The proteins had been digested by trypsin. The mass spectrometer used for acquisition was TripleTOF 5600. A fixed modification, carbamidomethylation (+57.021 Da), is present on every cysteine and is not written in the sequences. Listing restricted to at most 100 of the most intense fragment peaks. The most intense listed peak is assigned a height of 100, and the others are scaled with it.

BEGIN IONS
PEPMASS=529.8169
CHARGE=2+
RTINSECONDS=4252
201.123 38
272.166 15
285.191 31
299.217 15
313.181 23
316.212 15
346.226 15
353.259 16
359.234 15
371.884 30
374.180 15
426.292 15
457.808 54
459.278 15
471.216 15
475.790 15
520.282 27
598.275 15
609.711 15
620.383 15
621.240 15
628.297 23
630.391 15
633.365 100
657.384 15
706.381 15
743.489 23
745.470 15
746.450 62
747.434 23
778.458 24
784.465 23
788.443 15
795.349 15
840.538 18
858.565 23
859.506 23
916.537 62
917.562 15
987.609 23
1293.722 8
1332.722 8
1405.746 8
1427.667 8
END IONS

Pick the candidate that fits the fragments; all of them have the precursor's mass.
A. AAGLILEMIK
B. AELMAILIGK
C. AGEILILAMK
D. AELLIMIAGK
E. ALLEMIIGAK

The answer is A. Matches among the b and y ions: 6 for A, 3 for B, 1 for C, 4 for D and 2 for E.

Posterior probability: 99%
Annotated peaks: 633.365 y5, 746.450 y6, 916.537 y8, 285.191 a4, 520.282 y4, 313.181 b4, 987.609 y9